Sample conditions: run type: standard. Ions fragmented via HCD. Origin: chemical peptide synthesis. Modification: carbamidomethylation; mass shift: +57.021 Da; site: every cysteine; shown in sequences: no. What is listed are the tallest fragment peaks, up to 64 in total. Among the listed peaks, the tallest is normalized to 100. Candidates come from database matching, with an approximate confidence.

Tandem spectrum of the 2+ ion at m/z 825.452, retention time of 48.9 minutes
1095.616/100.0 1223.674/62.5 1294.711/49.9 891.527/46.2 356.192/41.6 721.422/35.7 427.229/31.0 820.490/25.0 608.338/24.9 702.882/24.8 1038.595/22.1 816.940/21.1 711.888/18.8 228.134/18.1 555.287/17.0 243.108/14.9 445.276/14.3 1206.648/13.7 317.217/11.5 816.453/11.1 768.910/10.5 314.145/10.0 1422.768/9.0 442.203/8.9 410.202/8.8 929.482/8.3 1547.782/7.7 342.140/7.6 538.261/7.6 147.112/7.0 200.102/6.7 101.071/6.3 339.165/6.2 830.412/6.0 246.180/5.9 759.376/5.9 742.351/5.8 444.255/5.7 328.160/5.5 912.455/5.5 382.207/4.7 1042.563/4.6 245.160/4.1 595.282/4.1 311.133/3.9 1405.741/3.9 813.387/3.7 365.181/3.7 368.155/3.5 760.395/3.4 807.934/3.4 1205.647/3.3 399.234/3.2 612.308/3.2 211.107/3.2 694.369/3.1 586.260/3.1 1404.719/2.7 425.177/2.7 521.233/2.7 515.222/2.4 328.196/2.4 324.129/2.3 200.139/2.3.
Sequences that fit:
* INQAQGFAVLYQAVK (near certain)
Modifications: none
Backbone bonds with an ion: 14 of 14
Observed mass: 1648.889 Da
Peak labels:
1095.616/100.0[y10] 1223.674/62.5[y11] 1294.711/49.9[y12] 891.527/46.2[y8] 356.192/41.6[b3] 721.422/35.7[y6] 427.229/31.0[b4] 820.490/25.0[y7] 608.338/24.9[y5] 702.882/24.8[n/a] 1038.595/22.1[y9] 816.940/21.1[prec-NH3 2+] 711.888/18.8[y13 2+] 228.134/18.1[b2] 555.287/17.0[b5] 243.108/14.9[int NQ] 445.276/14.3[y4] 1206.648/13.7[y11-NH3] 317.217/11.5[y3] 816.453/11.1[prec-H2O 2+] 768.910/10.5[y14 2+] 314.145/10.0[int NQA] 1422.768/9.0[y13] 442.203/8.9[int NQAQ] 410.202/8.8[b4-NH3] 929.482/8.3[b9] 1547.782/7.7[n/a] 342.140/7.6[n/a] 538.261/7.6[b5-NH3] 147.112/7.0[y1] 200.102/6.7[int QA] 101.071/6.3[Imm-Q] 339.165/6.2[b3-NH3] 830.412/6.0[b8] 246.180/5.9[y2] 759.376/5.9[b7] 742.351/5.8[b7-NH3] 444.255/5.7[n/a] 328.160/5.5[int QAQ] 912.455/5.5[b9-NH3] 382.207/4.7[n/a] 1042.563/4.6[b10] 245.160/4.1[n/a] 595.282/4.1[b6-NH3] 311.133/3.9[n/a] 1405.741/3.9[y13-NH3] 813.387/3.7[b8-NH3] 365.181/3.7[n/a] 368.155/3.5[n/a] 760.395/3.4[y14-NH3 2+] 807.934/3.4[n/a] 1205.647/3.3[n/a] 399.234/3.2[a4] 612.308/3.2[b6] 211.107/3.2[b2-NH3] 694.369/3.1[n/a] 586.260/3.1[n/a] 1404.719/2.7[b13] 425.177/2.7[n/a] 521.233/2.7[n/a] 515.222/2.4[n/a] 328.196/2.4[a3] 324.129/2.3[n/a] 200.139/2.3[a2].